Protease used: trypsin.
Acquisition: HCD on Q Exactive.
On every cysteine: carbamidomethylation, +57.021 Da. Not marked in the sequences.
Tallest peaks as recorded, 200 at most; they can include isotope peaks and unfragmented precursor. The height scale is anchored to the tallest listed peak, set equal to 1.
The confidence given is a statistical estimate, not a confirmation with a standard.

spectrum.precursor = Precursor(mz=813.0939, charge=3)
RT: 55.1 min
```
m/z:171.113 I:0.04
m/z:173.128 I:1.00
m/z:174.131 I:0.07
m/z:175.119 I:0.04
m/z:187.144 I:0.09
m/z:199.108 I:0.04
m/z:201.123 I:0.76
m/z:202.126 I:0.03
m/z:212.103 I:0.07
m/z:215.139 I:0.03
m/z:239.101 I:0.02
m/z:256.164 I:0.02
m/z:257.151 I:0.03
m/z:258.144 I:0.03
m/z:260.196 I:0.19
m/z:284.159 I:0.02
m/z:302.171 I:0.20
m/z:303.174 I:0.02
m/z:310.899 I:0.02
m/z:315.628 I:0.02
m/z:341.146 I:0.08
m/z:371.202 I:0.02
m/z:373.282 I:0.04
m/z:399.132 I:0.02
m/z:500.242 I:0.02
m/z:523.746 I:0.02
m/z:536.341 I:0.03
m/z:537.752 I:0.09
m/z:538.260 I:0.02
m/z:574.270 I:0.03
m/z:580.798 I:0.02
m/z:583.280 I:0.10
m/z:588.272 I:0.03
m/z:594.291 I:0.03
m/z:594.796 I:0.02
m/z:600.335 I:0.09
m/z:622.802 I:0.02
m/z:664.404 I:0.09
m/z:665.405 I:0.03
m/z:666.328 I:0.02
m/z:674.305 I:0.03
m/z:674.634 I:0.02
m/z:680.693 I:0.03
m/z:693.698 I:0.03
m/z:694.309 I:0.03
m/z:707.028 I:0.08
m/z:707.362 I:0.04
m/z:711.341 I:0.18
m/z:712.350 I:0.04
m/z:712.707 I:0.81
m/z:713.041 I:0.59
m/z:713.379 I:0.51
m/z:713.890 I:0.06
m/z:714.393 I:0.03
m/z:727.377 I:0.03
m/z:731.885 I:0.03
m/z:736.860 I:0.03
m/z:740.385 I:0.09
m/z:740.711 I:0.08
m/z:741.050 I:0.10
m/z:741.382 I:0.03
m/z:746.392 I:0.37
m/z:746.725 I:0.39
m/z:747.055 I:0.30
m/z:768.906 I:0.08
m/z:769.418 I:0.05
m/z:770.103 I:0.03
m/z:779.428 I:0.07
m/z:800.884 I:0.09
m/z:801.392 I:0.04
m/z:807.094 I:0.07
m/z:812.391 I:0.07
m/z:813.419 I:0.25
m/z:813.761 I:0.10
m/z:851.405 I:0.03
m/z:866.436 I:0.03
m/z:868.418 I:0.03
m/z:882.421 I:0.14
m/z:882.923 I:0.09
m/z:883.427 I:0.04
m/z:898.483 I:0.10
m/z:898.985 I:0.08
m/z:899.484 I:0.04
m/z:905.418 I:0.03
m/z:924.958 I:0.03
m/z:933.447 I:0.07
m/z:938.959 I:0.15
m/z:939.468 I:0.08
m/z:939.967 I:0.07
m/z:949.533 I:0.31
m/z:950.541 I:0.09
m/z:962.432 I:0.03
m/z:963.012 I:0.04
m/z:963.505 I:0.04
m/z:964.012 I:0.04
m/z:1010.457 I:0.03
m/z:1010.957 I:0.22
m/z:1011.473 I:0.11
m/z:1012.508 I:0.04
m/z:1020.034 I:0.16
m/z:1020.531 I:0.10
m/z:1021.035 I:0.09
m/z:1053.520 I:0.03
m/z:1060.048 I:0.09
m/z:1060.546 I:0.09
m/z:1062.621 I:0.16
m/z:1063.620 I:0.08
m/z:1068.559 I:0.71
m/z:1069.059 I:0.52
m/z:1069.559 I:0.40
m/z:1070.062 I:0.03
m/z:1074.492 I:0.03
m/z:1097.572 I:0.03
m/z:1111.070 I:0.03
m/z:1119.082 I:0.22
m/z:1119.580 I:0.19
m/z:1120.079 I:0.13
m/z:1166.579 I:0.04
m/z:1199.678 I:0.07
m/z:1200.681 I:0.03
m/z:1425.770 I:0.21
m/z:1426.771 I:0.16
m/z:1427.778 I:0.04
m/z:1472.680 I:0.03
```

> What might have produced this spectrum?
1) SITPNEK[+114.0429]QPEHLGLDQYIIK 99%

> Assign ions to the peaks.
173.128 a2, 712.707 y17^3, 201.123 b2, 1068.559 y17^2, 713.041 y17^3 isotope, 1069.059 y17^2 isotope, 713.379 y17^3 2nd isotope, 1069.559 y17^2 2nd isotope, 746.725 y18^3 isotope, 746.392 y18^3, 949.533 y8, 747.055 y18^3 2nd isotope, 1119.082 y18^2, 1425.770 y12, 302.171 b3, 260.196 y2, 1119.580 y18^2 isotope, 711.341 int PNEK[+114.0429]Q, 1020.034 y16^2, 1426.771 y12 isotope, 1062.621 y9, 1120.079 y18^2 2nd isotope, 583.280 int PNEK[+114.0429], 898.483 y14^2, 1020.531 y16^2 isotope, 600.335 y10^2, 664.404 y5, 950.541 y8 isotope, 1021.035 y16^2 2nd isotope, 1060.048 y17-NH3^2, 187.144 y3^2, 1060.546 y17-NH3^2 isotope, 898.985 y14^2 isotope, 341.146 int PNE, 768.906 y13-NH3^2, 1063.620 y9 isotope, 174.131 a2 isotope, 212.103 int PN, 779.428 y6, 807.094 precursor-H2O^3, 1199.678 y10, 1427.778 y12 2nd isotope, 964.012 y15^2 2nd isotope, 712.350 int PNEK[+114.0429]Q isotope, 373.282 y3, 899.484 y14^2 2nd isotope, 963.012 y15^2, 963.505 y15^2 isotope, 1012.508 b8, 171.113 int LG, 199.108 int TP, 536.341 y4, 1070.062 y17^2 3rd isotope, 215.139 int IT, 202.126 b2 isotope, 1200.681 y10 isotope, 866.436 b7-H2O, 665.405 y5 isotope, 371.202 int K[+114.0429]Q, 500.242 int EK[+114.0429]Q, 303.174 b3 isotope, 284.159 b3-H2O